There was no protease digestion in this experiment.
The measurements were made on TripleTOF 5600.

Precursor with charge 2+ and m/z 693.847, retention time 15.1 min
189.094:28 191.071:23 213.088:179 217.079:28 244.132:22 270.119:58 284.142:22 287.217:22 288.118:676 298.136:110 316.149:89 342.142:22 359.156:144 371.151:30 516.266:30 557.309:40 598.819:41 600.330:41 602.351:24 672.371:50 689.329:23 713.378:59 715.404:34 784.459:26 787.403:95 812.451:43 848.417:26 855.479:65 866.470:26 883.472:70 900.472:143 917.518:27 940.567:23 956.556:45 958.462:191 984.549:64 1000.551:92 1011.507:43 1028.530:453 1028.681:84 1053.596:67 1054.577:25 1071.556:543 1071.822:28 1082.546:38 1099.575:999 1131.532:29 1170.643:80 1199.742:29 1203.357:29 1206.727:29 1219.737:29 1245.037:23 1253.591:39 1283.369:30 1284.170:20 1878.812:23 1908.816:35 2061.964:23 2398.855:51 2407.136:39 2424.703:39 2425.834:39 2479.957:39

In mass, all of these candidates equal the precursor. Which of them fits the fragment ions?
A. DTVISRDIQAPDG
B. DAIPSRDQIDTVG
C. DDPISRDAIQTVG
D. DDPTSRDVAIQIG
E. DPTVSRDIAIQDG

Option: A; peptide: DTVISRDIQAPDG. Matched b and y ions by option: 15 for A, 0 for B, 0 for C, 1 for D and 3 for E.

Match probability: 99%
Interpreted peaks:
- y2 +DG, 191.071
- y3 +P, 288.118
- y4 +A, 359.156
- y9, 958.462
- y10 +I, 1071.556
- y11 +V, 1170.643
- b2 +DT, 217.079
- b3 +V, 316.149
- b5 +IS, 516.266
- b6 +R, 672.371
- b7 +D, 787.403
- b8 +I, 900.472
- b9 +Q, 1028.530
- b10 +A, 1099.575
- b11^2 +P, 598.819
- b3-H2O, 298.136
- b8-NH3, 883.472
- b9-NH3, 1011.507
- b10-NH3, 1082.546
- a2, 189.094
- a9, 1000.551
- int. PD, 213.088